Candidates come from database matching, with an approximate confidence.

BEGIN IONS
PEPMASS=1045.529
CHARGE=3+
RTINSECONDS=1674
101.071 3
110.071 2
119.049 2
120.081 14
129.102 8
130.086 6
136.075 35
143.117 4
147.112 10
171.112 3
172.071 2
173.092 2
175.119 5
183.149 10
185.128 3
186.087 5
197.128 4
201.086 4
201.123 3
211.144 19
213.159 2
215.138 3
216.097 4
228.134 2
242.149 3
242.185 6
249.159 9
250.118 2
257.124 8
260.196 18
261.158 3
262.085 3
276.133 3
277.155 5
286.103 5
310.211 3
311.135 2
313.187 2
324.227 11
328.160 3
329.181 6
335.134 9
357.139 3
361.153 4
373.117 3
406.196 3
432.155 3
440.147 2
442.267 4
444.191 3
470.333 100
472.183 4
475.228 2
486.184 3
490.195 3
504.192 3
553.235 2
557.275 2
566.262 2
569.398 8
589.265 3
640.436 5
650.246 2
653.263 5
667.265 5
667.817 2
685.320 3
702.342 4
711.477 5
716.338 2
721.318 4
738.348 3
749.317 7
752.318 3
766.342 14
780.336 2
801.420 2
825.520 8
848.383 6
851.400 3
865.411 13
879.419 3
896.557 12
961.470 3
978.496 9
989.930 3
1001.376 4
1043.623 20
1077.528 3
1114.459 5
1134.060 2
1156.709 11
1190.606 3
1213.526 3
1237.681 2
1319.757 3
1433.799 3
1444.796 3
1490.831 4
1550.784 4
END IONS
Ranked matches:
  LYEM(+15.99)NVVISDTAEYGNYLFANAAVPLLK 0.99
Molecular formula: C144H220N32O44S; Calculated mass: 3133.5682 Da; Explained intensity: 78%
Interpreted peaks: y4 = 470.33; imm Y = 136.08; y10 = 1043.62; int PL = 211.14; y2 = 260.20; b6 = 766.34; imm F = 120.08; b7 = 865.41; y9 = 896.56; y11 = 1156.71; int PLL = 324.23; y1 = 147.11; int PL-CO = 183.15; b8 = 978.50; int YGN = 335.13; a2 = 249.16; y8 = 825.52; y1-H2O = 129.10; y5 = 569.40; int ANA = 257.12; b6-NH3 = 749.32; y1-NH3 = 130.09; y2-H2O = 242.19; b7-NH3 = 848.38; b5 = 667.27; y6 = 640.44; y7 = 711.48; b2 = 277.16; int AN = 186.09; int M(+15.99)NV = 361.15; y14 = 1490.83; b6-CH4SO = 702.34; int VP = 197.13; int AE = 201.09; int AV-CO = 143.12; int M(+15.99)N = 262.09; int EM(+15.99)NV = 490.20; b3 = 406.20; int AV = 171.11; int LF = 261.16; b8-NH3 = 961.47; y12 = 1319.76; int ANAA = 328.16; int IS = 201.12; a6 = 738.35; int VPL = 310.21; int AAV = 242.15; y13 = 1433.80; int VI = 213.16; b4 = 553.24; int YEM(+15.99) = 440.15; b5-NH3 = 650.25; int GN = 172.07; int NVV = 313.19; int TA = 173.09

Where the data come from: Enzyme used for proteolysis: trypsin. Which instrument and fragmentation? Q Exactive HF and HCD.